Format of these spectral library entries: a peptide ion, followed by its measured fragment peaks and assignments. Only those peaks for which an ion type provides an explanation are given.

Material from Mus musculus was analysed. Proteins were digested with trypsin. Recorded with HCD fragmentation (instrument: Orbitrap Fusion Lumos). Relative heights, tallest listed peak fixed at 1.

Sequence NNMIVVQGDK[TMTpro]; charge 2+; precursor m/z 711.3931
[
{104.053, 0.06} <immonium M>
{201.098, 0.04} <a2>
{212.067, 0.15} <b2-NH3>
{213.160, 0.04} <internal IV>
{217.137, 0.04} <internal MI-CO>
{229.093, 1.00} <b2>
{245.133, 0.06} <internal MI>
{246.091, 0.05} <internal NM>
{305.215, 0.12} <whole tag>
{332.139, 0.06} <a3>
{342.123, 0.05} <b3-H2O>
{343.107, 0.17} <b3-NH3>
{344.200, 0.04} <internal MIV>
{359.175, 0.05} <internal NMI>
{360.134, 0.91} <b3>
{451.320, 0.42} <y1>
{456.191, 0.07} <b4-NH3>
{473.218, 0.19} <b4>
{555.260, 0.05} <b5-NH3>
{566.347, 0.12} <y2>
{572.285, 0.05} <b5>
{623.369, 0.50} <y3>
{733.416, 0.07} <y4-H2O>
{734.403, 0.20} <y4-NH3>
{751.428, 0.30} <y4>
{850.496, 0.36} <y5>
{949.565, 0.31} <y6>
{1062.650, 0.07} <y7>
]
Probability: 0.99

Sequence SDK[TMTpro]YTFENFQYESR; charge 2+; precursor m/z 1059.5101
[
{136.076, 0.23} <immonium Y>
{158.092, 0.11} <y1-NH3>
{175.119, 0.45} <y1>
{262.152, 1.00} <y2>
{305.215, 0.39} <whole tag>
{391.192, 0.12} <y3>
{554.258, 0.25} <y4>
{635.368, 0.33} <b3>
{770.436, 0.20} <a4>
{798.433, 0.26} <b4>
{829.391, 0.24} <y6>
{899.482, 0.14} <b5>
{926.399, 0.23} <y7-NH3>
{943.422, 0.68} <y7>
{958.478, 0.46} <y12++>
{1072.467, 0.19} <y8>
{1175.589, 0.22} <b7>
{1219.540, 0.33} <y9>
{1289.640, 0.16} <b8>
{1320.579, 0.51} <y10>
{1483.650, 0.34} <y11>
]
Probability: 0.99